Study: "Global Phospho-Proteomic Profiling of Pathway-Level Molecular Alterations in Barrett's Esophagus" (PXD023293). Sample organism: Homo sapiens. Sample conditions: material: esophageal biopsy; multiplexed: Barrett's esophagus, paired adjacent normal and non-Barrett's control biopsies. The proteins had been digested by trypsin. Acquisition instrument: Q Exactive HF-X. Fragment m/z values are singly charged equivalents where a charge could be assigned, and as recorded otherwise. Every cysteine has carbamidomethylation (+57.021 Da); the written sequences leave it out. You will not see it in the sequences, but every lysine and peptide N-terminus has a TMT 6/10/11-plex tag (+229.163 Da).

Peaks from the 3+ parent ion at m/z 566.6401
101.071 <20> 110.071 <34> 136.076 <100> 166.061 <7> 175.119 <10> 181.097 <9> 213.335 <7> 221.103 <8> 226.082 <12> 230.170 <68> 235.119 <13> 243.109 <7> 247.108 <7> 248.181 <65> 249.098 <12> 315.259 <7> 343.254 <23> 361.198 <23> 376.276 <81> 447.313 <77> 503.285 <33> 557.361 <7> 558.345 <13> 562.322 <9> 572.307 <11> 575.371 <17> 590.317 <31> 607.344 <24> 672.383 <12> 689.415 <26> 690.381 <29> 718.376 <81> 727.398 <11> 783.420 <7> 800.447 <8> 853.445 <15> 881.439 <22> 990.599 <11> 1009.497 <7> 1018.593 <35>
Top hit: LCSQYQNQAK
Confidence: 0.99
Chemical formula: C67[13C]8H122N18[15N]2O22S | Calculated mass: 1696.8972 Da | Error: +0.7 ppm | Explained intensity: 70% | Bonds covered: 9 of 9 | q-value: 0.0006 | Order taken from the database: none
Peak labels: imm(Q) (101.071), imm(Y) (136.076), tag ion (230.170), QN internal (243.109), a1 (315.259), b1 (343.254), y1 (376.276), y2 (447.313), b2 (503.285), y3-H2O (557.361), y3-NH3 (558.345), a3 (562.322), b3-H2O (572.307), y3 (575.371), b3 (590.317), y4-NH3 (672.383), y4 (689.415), a4 (690.381), b4 (718.376), y5-NH3 (800.447), a5 (853.445), b5 (881.439), b6 (1009.497)